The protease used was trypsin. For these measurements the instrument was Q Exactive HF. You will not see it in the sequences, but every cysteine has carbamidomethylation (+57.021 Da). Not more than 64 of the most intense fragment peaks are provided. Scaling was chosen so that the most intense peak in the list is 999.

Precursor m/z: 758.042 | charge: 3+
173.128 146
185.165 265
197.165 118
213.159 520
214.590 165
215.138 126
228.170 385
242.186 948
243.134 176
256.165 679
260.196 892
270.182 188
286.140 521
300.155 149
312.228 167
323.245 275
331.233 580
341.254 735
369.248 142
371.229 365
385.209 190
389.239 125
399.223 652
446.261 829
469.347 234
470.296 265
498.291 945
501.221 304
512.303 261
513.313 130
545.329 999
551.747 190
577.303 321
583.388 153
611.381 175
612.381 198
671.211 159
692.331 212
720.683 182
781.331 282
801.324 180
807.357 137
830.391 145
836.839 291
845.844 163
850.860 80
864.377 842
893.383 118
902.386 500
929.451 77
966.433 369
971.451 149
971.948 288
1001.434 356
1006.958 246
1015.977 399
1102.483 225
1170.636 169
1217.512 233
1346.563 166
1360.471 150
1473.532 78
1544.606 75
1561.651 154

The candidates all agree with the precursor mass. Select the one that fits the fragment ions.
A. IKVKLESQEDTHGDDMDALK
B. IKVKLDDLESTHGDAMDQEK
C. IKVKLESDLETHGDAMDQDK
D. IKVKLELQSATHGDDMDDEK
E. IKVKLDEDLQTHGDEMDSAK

Which one? A, IKVKLESQEDTHGDDMDALK. Matching the b and y ions to the spectrum gives 25 for A, 8 for B, 9 for C, 9 for D and 7 for E.

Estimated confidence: confident, 99%
Ions assigned:
b2: 242.19
y2: 260.20
y8: 864.38
y4: 446.26
b3: 341.25
y3: 331.23
y16++: 902.39
y18++: 1015.98
KV internal: 228.17
y17++: 966.43
KLE internal: 371.23
y9: 1001.43
y5: 577.30
y9++: 501.22
y15-H2O++: 836.84
b17++ M+1: 971.95
y14++: 781.33
b3-H2O: 323.25
VKLE internal: 470.30
b18++: 1006.96
b4: 469.35
y11: 1217.51
y10: 1102.48
y6: 692.33
y10++: 551.75
LE internal: 243.13
b10: 1170.64
y12: 1346.56
y15++: 845.84
y14: 1561.65
b17++: 971.45
DAL internal: 300.16
y7: 807.36
LE-CO internal: 215.14
y16-H2O++: 893.38
y14-NH3: 1544.61